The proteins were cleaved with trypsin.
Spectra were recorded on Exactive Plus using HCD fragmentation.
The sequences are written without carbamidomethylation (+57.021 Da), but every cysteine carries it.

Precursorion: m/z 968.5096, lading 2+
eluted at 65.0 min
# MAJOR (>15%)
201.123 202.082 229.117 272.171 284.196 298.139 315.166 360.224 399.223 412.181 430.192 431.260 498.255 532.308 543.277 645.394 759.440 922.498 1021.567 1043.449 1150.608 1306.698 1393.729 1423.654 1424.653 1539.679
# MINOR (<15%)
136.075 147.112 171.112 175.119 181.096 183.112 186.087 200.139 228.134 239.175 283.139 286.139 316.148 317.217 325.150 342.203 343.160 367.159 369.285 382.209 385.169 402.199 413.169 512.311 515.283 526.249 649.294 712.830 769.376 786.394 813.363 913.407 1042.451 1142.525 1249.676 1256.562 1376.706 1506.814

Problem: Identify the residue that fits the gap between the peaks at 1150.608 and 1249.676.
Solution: A difference of 99.068 is observed; it matches valine (V), residue mass 99.068.

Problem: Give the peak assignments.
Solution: 136.075: imm. Y; 147.112: y1; 186.087: AN internal; 200.139: NI-CO internal; 201.123: a2; 202.082: SN internal; 228.134: NI internal; 229.117: b2; 286.139: GVE internal; 298.139: b3-H2O; 315.166: ISN internal; 316.148: b3; 360.224: y3; 402.199: a4; 412.181: b4-H2O; 413.169: b4-NH3; 430.192: b4; 431.260: y4; 515.283: y5-NH3; 526.249: b5-NH3; 532.308: y5; 543.277: b5; 645.394: y6; 759.440: y7; 769.376: b8-NH3; 786.394: b8; 922.498: y8; 1021.567: y9; 1150.608: y10; 1249.676: y11; 1306.698: y12; 1376.706: y13-NH3; 1393.729: y13; 1506.814: y14

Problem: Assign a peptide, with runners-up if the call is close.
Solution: DISNISGVEVYNLTANVK 99%